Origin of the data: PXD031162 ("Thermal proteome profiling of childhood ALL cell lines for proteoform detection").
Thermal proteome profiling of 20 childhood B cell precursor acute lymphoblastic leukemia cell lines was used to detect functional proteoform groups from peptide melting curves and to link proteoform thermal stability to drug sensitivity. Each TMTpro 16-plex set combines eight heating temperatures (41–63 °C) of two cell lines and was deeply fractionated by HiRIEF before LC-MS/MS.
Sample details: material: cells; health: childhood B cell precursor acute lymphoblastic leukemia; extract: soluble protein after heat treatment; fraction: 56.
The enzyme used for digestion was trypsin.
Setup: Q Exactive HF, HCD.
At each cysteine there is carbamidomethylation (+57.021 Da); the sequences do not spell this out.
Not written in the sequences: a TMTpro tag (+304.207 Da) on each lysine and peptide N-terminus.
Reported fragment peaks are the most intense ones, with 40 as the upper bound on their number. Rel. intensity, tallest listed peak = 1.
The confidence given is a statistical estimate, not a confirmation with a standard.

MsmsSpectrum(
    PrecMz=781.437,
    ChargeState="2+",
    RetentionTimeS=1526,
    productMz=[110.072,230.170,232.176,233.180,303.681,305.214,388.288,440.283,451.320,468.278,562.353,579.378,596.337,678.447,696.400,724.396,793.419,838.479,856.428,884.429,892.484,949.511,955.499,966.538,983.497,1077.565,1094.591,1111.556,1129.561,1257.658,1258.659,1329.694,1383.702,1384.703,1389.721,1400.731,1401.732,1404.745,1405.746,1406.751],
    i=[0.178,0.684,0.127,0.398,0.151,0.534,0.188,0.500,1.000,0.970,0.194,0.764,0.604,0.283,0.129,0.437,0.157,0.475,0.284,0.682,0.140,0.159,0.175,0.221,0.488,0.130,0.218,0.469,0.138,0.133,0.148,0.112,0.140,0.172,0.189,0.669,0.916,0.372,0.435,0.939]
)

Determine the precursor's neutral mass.
First m/z − 1.00728, then × 2: 1560.859 Da.

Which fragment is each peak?
451.320  y1 +K
579.378  y2 +Q
678.447  y3 +V
838.479  y4 +C
966.538  y5 +Q
1094.591  y6 +Q
468.278  b1 +Y
596.337  b2 +Q
724.396  b3 +Q
884.429  b4 +C
983.497  b5 +V
1111.556  b6 +Q
562.353  y2-NH3
949.511  y5-NH3
1077.565  y6-NH3
440.283  a1
696.400  a3
856.428  a4
955.499  a5
305.214  whole tag

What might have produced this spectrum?
YQQCVQK [99%]

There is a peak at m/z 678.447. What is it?
m/z 678.447 is labelled y3, which refers to the last 3 residues (VQK), charge 1+.